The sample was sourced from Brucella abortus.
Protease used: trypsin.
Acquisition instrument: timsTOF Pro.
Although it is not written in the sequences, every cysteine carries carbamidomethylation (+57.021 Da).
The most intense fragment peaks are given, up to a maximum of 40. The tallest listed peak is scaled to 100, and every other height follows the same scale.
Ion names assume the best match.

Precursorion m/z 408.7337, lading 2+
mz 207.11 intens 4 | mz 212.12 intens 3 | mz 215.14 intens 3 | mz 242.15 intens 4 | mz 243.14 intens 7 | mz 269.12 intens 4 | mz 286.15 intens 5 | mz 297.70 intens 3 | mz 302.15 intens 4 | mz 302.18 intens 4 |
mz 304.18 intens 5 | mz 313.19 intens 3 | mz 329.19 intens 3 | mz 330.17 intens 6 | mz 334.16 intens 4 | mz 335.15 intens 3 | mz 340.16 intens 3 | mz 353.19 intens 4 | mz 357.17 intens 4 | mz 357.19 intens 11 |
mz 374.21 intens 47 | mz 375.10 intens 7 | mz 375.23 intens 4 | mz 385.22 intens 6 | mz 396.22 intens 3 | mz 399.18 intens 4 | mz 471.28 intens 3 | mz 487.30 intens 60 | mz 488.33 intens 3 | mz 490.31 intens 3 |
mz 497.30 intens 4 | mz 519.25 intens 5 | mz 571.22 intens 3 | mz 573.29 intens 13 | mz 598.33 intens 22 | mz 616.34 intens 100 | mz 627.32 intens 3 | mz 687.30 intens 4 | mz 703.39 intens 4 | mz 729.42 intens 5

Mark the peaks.
* 616.34 = y6
* 487.30 = y5
* 374.21 = y4
* 598.33 = y6-H2O
* 357.19 = y4-NH3
* 243.14 = LE internal
* 330.17 = b3
* 729.42 = y7
* 286.15 = y3-NH3
* 242.15 = LAG internal
* 215.14 = LE-CO internal

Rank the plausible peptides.
SLELAGAR 0.99

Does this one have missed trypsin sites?
No missed sites.

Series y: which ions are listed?
y4, y5, y6 and y7.

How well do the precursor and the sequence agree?
A theoretical m/z of 408.7323 puts the error at +3.3 ppm.

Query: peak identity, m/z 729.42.
m/z 729.42 is due to y7, that is, the last 7 residues (LELAGAR), charge 1+.